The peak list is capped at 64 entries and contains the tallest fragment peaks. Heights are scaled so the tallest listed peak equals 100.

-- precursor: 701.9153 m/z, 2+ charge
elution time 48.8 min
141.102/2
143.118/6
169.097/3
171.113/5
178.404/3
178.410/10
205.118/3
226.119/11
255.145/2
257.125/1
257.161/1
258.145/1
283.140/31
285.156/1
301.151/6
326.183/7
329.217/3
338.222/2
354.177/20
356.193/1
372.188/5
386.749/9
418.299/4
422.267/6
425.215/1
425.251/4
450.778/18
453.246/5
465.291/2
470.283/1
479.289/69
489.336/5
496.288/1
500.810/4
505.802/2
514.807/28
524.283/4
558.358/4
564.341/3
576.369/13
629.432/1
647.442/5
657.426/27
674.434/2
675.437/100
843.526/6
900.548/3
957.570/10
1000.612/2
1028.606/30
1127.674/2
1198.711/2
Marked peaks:
205.12,y(2)
418.30,b(1)
489.34,b(2)
576.37,b(3)
675.44,b(4)
843.53,b(6)
900.55,b(7)
957.57,b(8)
1028.61,b(9)
1127.67,b(10)
1198.71,b(11)
258.15,y(3)-H2O
558.36,b(3)-H2O
657.43,b(4)-H2O
647.44,a(4)
1000.61,a(9)
141.10,PA-CO internal
143.12,AV-CO internal
169.10,PA internal
171.11,AV internal
226.12,PAG internal
257.13,AGGA internal
283.14,PAGG internal
285.16,GGAV internal
354.18,PAGGA internal
453.25,PAGGAV internal
Likeliest peptide: (tmtpro)-LASVPAGGAVAVS (very high, 99%)
Mods: a TMTpro tag on the N-terminus
Formula: C56[13C]7H108N14[15N]2O19
Calculated monoisotopic mass: 1401.8152 Da
Precursor error: +0.6 ppm
Share of listed intensity explained: 61%
Cleavages seen: 10 of 12
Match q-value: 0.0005
Organism: Homo sapiens
Neutral mass: 1401.816 Da
Peptide ends: one end was not made by the enzyme
Residues the ladder does not order: P5-A6, V12-S13

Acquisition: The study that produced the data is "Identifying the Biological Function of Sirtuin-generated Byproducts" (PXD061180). Organism of origin: Homo sapiens. Experimental condition: strain: HCT116; material: cell lysate; extract: soluble fraction after 48-58 °C heat gradient; multiplexed treatments: water control, O-acetyl-ADP-ribose, ADP-ribose, nicotinamide, NAD, AMP (1 mM each). The digestion used trypsin. Fragment spectra were generated by HCD and measured on Orbitrap Fusion Lumos.